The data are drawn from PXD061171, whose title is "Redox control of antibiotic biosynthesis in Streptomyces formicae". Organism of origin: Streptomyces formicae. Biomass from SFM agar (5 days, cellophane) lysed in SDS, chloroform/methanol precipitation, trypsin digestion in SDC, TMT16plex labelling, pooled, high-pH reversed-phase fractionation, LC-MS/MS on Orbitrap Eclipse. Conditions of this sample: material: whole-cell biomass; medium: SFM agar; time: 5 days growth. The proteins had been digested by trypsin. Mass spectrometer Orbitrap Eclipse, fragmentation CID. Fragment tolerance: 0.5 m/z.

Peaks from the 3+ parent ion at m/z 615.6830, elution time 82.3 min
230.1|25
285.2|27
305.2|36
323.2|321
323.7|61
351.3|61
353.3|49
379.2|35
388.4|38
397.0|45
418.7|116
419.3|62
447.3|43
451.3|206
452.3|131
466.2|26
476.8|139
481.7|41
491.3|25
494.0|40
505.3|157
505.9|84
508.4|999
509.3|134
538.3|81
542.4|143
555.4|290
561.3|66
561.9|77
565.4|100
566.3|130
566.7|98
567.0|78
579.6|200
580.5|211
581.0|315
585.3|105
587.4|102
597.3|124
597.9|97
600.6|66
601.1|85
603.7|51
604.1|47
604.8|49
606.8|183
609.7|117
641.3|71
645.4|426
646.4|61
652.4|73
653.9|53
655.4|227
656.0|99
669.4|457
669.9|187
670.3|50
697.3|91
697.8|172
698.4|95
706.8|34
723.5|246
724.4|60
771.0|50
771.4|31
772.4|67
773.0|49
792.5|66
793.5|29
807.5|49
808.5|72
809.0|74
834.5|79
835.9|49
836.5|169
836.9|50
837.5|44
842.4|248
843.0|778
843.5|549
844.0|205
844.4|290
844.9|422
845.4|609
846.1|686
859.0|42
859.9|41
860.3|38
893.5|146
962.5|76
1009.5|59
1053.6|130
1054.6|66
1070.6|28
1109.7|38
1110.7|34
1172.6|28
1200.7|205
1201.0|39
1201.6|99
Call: (+304.21)-FISALGC(+57.02)FHGK(+304.21)
Match confidence: confident
Competing matches: none close
Molecular formula: C73[13C]14H135N17[15N]4O20S | Calculated mass: 1844.0264 Da | Mass error: +0.4 ppm | Backbone bonds with an ion: 10 of 10 | Species: Streptomyces formicae | Neutral mass: 1844.027 Da | Order not shown by the fragments: none
Peaks accounted for:
508.4  y2
669.4  b9++
645.4  y3
323.2  y3++
723.5  b4
451.3  y1
1200.7  b8
836.5  b5
505.3  y6++
893.5  b6
476.8  y5++
509.3  y2 M+1
1053.6  b7
597.3  y8++
609.7  prec-H2O+++
418.7  b5++
565.4  b2
697.3  y10++
601.1  b8++
561.9  y7++
652.4  b3
1054.6  b7 M+1
792.5  y4
646.4  y3 M+1
724.4  b4 M+1
1009.5  y6
447.3  b6++
793.5  y4 M+1
491.3  y2-NH3